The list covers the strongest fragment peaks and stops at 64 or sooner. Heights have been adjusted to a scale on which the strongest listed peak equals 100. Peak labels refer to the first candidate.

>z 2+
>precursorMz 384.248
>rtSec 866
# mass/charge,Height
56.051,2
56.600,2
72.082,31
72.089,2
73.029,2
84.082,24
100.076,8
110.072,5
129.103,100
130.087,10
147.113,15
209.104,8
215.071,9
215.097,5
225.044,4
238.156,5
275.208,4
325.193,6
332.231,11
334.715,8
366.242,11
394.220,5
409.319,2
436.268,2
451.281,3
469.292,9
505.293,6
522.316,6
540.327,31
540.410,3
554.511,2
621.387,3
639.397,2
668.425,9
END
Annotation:
72.082  imm V
84.082  imm K-NH3
110.072  imm H
129.103  y1-H2O
130.087  y1-NH3
147.113  y1
275.208  y2
332.231  y3
334.715  y6 2+
394.220  int KAHG
436.268  b4
451.281  y4-H2O
469.292  y4
540.327  y5
621.387  b6
668.425  y6
Peptide candidates:
* VKAHGKK (firm)
PTMs: none | Chemical formula: C34H62N12O8 | Explained intensity: 76% | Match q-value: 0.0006 | Precursor neutral mass: 766.481 Da | Residues the ladder does not order: none

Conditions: The sample analysed here came from Plasmodium falciparum 3D7. Experimental condition: strain: 3D7. Cleaved with trypsin. Mass spectrometer: Q Exactive HF-X. Fragmentation method: HCD.